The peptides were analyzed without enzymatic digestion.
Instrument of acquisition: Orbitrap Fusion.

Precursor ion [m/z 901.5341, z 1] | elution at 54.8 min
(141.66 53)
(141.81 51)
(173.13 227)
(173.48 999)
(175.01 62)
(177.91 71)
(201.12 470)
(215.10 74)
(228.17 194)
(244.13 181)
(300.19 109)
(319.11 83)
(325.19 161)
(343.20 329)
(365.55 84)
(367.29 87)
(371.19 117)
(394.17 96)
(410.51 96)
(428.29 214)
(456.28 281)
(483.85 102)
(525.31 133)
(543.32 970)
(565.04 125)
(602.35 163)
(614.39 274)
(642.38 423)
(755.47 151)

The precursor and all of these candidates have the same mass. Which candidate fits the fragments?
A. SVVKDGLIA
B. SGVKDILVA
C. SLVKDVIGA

C

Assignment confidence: 95%
Annotation: [(543.32, "b5"), (201.12, "b2"), (642.38, "b6"), (343.20, "internal VKD"), (456.28, "internal LVKD"), (614.39, "a6"), (173.13, "a2"), (428.29, "b4"), (228.17, "internal VK"), (244.13, "internal KD"), (602.35, "y6"), (755.47, "b7"), (525.31, "b5-H2O"), (300.19, "b3"), (215.10, "internal DV")]